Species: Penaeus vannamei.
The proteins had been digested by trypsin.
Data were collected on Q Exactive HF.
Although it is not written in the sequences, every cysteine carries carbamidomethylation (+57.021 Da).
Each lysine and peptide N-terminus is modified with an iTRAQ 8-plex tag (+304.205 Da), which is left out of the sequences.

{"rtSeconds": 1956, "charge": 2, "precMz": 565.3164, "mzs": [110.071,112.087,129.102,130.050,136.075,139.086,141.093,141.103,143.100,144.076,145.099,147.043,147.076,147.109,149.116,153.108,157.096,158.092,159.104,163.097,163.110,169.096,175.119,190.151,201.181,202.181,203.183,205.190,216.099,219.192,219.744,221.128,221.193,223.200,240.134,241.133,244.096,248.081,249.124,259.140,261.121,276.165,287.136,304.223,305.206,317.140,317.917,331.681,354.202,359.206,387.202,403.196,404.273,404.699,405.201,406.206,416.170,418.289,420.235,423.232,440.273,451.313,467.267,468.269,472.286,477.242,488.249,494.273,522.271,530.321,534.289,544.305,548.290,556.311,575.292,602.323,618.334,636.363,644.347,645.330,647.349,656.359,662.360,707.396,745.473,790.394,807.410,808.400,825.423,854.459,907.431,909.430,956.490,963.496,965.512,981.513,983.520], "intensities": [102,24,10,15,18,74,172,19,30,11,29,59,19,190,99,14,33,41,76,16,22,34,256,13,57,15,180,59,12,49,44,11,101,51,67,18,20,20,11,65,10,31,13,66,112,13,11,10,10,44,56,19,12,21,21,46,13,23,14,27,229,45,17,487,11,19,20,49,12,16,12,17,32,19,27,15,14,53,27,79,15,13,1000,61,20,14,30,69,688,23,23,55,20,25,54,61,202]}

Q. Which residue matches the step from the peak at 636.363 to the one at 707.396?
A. Peak-to-peak difference 71.033; matches alanine (A), residue mass 71.037.

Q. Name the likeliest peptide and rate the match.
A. YPAAFTR
Confidence: fairly confident

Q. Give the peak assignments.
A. y6 at 662.360, b1 at 468.269, y1 at 175.119, a1 at 440.273, y6-NH3 at 645.330, int(PAA) at 240.134, y2-NH3 at 259.140, b4 at 707.396, int(PAAF) at 387.202, b3 at 636.363, y4 at 494.273, y3-NH3 at 406.206, y1-NH3 at 158.092, int(PA) at 169.096, y5-NH3 at 548.290, y2 at 276.165, y3 at 423.232, y6-H2O at 644.347, immonium R-NH3 at 112.087, b5 at 854.459, int(PAAFT) at 488.249, y4-NH3 at 477.242, p-H2O²⁺ at 556.311, immonium Y at 136.075, int(FT-CO) at 221.128, int(FT) at 249.124, y6²⁺ at 331.681

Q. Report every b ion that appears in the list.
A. b1, b3, b4 and b5.

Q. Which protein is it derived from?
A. Chymotrypsin BI (Q00871), residues 249 to 255 (other genes whose proteins hold it: 1).

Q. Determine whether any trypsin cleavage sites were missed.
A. None.

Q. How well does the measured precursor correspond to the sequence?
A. Theoretical m/z = 565.3190, thus error = -4.6 ppm.